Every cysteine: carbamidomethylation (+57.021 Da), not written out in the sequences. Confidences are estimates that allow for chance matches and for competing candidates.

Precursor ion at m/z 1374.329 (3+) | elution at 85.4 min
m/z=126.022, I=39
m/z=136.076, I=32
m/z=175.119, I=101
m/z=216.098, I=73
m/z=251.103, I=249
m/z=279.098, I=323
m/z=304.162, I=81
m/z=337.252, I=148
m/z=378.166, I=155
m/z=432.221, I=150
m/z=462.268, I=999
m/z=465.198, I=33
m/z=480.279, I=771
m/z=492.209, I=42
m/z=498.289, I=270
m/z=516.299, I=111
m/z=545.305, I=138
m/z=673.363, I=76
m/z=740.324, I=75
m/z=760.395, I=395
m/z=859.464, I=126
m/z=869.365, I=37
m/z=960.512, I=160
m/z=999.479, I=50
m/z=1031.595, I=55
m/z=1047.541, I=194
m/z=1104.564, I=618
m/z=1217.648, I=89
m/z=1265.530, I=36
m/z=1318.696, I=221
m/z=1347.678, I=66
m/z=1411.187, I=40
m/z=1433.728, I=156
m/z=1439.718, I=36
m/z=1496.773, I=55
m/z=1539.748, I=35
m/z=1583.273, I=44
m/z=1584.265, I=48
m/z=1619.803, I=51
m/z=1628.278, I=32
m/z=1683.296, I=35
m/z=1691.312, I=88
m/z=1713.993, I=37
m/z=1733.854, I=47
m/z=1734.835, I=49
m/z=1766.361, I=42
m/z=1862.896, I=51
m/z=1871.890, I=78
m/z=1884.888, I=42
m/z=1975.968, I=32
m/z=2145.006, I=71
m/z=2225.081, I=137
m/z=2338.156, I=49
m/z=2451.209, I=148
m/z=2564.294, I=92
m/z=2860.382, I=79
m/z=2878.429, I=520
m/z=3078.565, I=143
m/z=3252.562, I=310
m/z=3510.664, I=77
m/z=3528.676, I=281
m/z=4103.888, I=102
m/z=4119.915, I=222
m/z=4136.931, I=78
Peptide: DYVSQFESSSLGQQLNLNLLENWDTLGSTVSQLQER, carrying a sodium ion in place of a proton (+21.982 Da) at an undetermined site
How sure: good, 90%
Protein match: Apolipoprotein A-I (Apoa1, Q00623); Protein positions: 51-86
What each peak is: imm(Y) 136.076, y1 175.119, internal SQ 216.098, a2 251.103, b2 279.098, y2 304.162, b3 378.166, y3 432.221, b4 465.198, internal SQFE 492.209, y4 545.305, y5 673.363, b6 740.324, y6 760.395, y7 859.464, b7 869.365, y8 960.512, y17(2+) 999.479, y9 1047.541, y10 1104.564, y11 1217.648, y12 1318.696, y13 1433.728, y25(2+) 1439.718, y14 1619.803, y15 1733.854, y19 2225.081, y20 2338.156, y25 2878.429, y27 3078.565

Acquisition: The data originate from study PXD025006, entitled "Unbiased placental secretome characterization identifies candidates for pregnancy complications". This sample is of Mus musculus origin. The study characterises the proteins secreted by mouse placental endocrine (junctional zone) trophoblasts to build a placental secretome map and find candidate biomarkers of pregnancy complications. Conditioned media and cells of primary trophoblast cultures, FACS-sorted endocrine trophoblasts, and plasma from pregnant and non-pregnant mice were analysed by LC-MS/MS. Proteins were digested with trypsin. These spectra were measured on Q Exactive.